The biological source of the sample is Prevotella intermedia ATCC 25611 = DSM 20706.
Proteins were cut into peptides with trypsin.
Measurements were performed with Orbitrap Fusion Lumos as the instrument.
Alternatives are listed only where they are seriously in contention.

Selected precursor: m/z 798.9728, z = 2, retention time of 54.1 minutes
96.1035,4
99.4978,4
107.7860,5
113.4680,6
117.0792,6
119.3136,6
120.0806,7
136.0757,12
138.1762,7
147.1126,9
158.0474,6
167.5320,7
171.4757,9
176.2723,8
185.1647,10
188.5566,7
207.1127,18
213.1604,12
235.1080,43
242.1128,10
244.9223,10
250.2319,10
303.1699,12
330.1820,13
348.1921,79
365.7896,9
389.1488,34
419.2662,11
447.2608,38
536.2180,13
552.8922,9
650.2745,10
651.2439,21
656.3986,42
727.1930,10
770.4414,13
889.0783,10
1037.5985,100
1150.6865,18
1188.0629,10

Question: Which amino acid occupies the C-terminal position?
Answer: K = lysine.

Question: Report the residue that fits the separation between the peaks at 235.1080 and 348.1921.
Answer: Observed difference: 113.0841. Matching residue: leucine or isoleucine (L/I). Residue mass: 113.0841.

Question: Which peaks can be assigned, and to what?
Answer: y1 +K at 147.1126, y6 at 656.3986, y7 +N at 770.4414, y10 +PGI at 1037.5985, y11 +L at 1150.6865, b2 +SF at 235.1080, b3 +I at 348.1921, b4 +V at 447.2608, b3-H2O at 330.1820, a2 at 207.1127, a4 at 419.2662, int IV-CO at 185.1647, int IV at 213.1604, imm(F) at 120.0806

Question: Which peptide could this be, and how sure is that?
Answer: SFIVLPGINPGLLEK, probability 0.99